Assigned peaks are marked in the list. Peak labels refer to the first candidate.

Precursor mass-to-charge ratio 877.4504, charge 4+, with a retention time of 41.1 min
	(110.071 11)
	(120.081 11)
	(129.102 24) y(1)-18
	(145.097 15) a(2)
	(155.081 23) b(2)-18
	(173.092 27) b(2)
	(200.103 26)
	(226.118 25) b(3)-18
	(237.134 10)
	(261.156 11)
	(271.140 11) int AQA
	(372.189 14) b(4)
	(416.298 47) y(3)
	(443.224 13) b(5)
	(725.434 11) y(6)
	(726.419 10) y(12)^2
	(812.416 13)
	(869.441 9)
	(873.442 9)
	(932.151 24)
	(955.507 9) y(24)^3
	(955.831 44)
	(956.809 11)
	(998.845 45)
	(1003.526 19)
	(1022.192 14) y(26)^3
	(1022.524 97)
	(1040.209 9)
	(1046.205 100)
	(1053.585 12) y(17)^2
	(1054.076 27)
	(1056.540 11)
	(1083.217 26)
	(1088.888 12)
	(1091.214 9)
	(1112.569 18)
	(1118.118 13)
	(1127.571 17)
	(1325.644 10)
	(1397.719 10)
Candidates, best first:
1. ATAQAAEASDEDLKTYYNLIRDQLTPPDLRK (high, 90%)
Mass error: +1.0 ppm
Intensity explained: 30%
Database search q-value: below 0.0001
Protein match: PpiC-type peptidyl-prolyl cis-trans isomerase (Amuc_0167, B2ULW7)
Protein's organism: Akkermansia muciniphila
Observed mass: 3505.772 Da

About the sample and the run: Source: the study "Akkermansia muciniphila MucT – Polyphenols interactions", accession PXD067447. Origin (species): Akkermansia muciniphila ATCC BAA-835. The sample: strain: MucT (ATCC BAA-835); material: cells; medium: basal medium; treatment: vehicle control; time: 12 h. enzyme=trypsin. Fragmentation by HCD; spectra measured on Orbitrap Exploris 480.